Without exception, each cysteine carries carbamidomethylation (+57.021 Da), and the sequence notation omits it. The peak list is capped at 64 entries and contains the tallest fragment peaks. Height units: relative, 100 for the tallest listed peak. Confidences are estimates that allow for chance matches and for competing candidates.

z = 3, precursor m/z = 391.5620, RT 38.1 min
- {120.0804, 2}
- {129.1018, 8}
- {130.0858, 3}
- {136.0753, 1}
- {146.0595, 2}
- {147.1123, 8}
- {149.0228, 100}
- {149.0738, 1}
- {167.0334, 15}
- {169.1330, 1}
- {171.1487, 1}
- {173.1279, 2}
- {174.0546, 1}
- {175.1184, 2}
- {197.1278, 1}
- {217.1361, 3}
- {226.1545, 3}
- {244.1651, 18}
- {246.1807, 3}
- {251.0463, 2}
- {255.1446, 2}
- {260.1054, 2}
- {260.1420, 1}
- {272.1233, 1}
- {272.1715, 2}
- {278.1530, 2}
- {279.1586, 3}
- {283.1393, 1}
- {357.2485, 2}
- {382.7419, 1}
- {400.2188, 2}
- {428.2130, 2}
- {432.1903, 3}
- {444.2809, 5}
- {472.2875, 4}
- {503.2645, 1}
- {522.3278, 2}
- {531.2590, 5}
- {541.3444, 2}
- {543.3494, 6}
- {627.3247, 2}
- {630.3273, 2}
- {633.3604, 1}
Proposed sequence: MKGDVVVSLPK - 99%
Modified residues: none
Elemental formula: C52H93N13O15S
Monoisotopic mass: 1171.6635 Da
Mass error: +0.6 ppm
Matched intensity: 29%
Species: Homo sapiens
Neutral mass: 1171.664 Da
Residues the ladder does not order: M1-K2, G3-D4
Interpreted peaks: y1-H2O (129.10); y1-NH3 (130.09); y1 (147.11); y2-H2O (226.15); y2 (244.17); b2 (260.14); GDV internal (272.12); y3 (357.25); KGDV internal (400.22); b4 (432.19); y4 (444.28); a5 (503.26); b5 (531.26); y5 (543.35); b6 (630.33)

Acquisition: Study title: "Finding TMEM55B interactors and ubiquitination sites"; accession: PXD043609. Species sampled: Homo sapiens. Proteolytic enzyme: trypsin. The mass spectrometer used was Orbitrap Fusion Lumos, with HCD as the fragmentation method.